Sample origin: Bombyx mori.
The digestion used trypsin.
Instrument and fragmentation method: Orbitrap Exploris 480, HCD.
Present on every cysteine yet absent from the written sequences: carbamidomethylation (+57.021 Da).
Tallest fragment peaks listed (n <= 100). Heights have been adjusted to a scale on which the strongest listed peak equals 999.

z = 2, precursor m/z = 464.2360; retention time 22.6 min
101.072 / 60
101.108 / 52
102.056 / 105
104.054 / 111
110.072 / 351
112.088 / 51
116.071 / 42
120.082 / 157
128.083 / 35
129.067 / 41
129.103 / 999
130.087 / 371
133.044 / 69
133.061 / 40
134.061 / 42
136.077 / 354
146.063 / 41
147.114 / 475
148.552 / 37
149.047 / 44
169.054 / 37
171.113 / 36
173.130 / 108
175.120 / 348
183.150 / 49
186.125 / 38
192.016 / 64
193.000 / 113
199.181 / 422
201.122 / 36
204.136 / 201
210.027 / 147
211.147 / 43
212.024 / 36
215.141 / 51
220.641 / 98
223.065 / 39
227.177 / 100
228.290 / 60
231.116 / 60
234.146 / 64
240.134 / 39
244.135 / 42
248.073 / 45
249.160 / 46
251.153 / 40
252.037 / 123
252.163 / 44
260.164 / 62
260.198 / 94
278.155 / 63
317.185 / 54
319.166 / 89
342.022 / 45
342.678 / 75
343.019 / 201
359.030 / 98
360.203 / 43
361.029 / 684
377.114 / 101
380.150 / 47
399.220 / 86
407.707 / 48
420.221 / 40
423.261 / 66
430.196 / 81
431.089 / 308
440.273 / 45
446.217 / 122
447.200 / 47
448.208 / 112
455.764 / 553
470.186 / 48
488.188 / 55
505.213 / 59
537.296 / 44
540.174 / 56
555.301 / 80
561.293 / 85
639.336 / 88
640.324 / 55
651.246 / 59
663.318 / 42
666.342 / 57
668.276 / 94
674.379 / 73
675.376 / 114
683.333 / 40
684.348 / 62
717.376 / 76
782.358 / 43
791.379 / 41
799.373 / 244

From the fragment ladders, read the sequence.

The precursor m/z of 464.2360 at charge 2+ translates to a neutral mass of 926.457 Da.

y ladder, read from the C-terminal end, beginning with water plus a proton (19.018):
y1 147.114: +128.096 = K
y2 260.198: +113.084 = L/I
y3 423.261: +163.063 = Y
y5 639.336: +216.075 = a gap that could be D + T, or E + S
y6 799.373: +160.037 = C(+57.02)
Last y ion to whole peptide (MH+): 128.09 = K

Reading from the N-terminal end, the b series starts at a proton (1.007):
b 505.213: +504.206 = a stretch of undetermined residues
b 668.276: +163.063 = Y
Subtracting water and the last b ion from MH+: 241.18 = a gap that could be K + L/I

These singly charged ions give only part of the sequence: KC[216.075]YLK. Leu and Ile weigh the same, so both are written L.

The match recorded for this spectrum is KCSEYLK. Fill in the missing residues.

SE weighs 216.075, for the gap of 216.075.
Calculated mass 926.453 Da; observed 926.457 Da.

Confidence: very likely, 95%
Matched peaks: 101.108 a1; 102.056 E immonium; 129.103 y1-H2O; 130.087 y1-NH3; 133.044 C(cam) immonium; 136.077 Y immonium; 147.114 y1; 260.198 y2; 423.261 y3; 488.188 b4-NH3; 505.213 b4; 639.336 y5; 651.246 b5-NH3; 668.276 b5; 799.373 y6